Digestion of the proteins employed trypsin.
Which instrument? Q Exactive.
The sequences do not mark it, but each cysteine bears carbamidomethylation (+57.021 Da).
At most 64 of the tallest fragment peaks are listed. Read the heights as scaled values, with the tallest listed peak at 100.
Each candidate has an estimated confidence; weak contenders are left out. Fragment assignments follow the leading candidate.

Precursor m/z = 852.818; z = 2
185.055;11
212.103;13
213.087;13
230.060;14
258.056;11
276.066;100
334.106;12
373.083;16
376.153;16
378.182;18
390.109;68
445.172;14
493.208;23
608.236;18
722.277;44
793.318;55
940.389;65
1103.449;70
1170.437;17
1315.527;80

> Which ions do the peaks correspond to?
212.103 (int NP), 213.087 (int PD), 258.056 (b2-18), 276.066 (b2), 373.083 (b3-17), 376.153 (int PDY), 378.182 (y3), 390.109 (b3), 493.208 (y4), 608.236 (y5), 722.277 (y6), 793.318 (y7), 940.389 (y8), 1103.449 (y9), 1315.527 (y11)

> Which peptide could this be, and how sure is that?
CDNPDYFANDDCAK, probability 99%

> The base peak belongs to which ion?
The peak at m/z 276.066 belongs to b2, i.e. the first 2 residues (CD), charge 1+.

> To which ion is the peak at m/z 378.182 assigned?
You are looking at y3 at m/z 378.182, which corresponds to the last 3 residues (CAK), charge 1+.

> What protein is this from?
Uncharacterized protein (THAPSDRAFT_42545, B8CDN3, Thalassiosira pseudonana), residues 322 to 335.